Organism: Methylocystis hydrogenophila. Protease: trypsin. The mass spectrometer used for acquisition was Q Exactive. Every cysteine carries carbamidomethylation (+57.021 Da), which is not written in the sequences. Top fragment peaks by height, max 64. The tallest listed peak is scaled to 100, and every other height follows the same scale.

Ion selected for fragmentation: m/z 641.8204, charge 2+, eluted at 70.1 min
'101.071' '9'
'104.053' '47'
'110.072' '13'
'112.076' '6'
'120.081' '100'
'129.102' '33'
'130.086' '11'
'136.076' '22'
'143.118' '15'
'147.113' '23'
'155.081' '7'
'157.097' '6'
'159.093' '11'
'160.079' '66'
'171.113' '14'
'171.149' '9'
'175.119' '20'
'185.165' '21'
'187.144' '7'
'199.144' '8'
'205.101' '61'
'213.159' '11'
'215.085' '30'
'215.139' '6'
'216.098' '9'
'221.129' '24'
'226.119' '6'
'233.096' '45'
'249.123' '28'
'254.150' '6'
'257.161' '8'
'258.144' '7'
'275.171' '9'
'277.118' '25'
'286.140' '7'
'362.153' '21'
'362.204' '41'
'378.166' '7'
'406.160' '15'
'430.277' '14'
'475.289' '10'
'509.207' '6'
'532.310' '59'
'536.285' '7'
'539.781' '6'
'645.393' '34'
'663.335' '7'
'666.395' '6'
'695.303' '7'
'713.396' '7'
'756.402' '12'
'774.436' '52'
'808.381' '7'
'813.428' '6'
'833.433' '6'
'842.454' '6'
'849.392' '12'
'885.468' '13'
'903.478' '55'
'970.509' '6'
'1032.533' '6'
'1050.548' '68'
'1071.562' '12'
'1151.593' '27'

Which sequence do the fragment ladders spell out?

The neutral mass calculated from the precursor m/z 641.8204 and charge 2+ is 1281.626 Da.

y series from the C-terminal end, starting value H2O + H+ (19.018):
y1 147.113: +128.095 = K
y2 275.171: +128.058 = Q
y3 362.204: +87.033 = S
y4 475.289: +113.085 = L/I
y5 532.310: +57.021 = G
y6 645.393: +113.083 = L/I
y7 774.436: +129.043 = E
y8 903.478: +129.042 = E
y9 1050.548: +147.070 = F
y10 1151.593: +101.045 = T
Subtract the last y ion from the whole peptide (MH+): 131.04 = M

b-ion ladder, read starting at the N-terminus, from a single proton (1.007):
b2 233.096: +232.089 = a gap that may be M + T (this step gives no order)
b4 509.207: +276.111 = a gap that may be E + F (this step gives no order)

Peptide: MTFEELGLSQK | calculated mass: 1281.627 Da. The mass differences alone cannot distinguish L from I.

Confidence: 0.99
Ions assigned: 101.071 -> imm. Q | 104.053 -> imm. M | 120.081 -> imm. F | 129.102 -> y1-H2O | 130.086 -> y1-NH3 | 143.118 -> internal-LG-CO | 147.113 -> y1 | 171.113 -> internal-LG | 205.101 -> a2 | 215.085 -> b2-H2O | 216.098 -> internal-SQ | 221.129 -> internal-TF-CO | 233.096 -> b2 | 249.123 -> internal-TF | 257.161 -> y2-H2O | 258.144 -> y2-NH3 | 275.171 -> y2 | 277.118 -> internal-FE | 362.153 -> b3-H2O | 362.204 -> y3 | 378.166 -> internal-TFE | 406.160 -> internal-FEE | 475.289 -> y4 | 509.207 -> b4 | 532.310 -> y5 | 645.393 -> y6 | 774.436 -> y7 | 885.468 -> y8-H2O | 903.478 -> y8 | 1032.533 -> y9-H2O | 1050.548 -> y9 | 1151.593 -> y10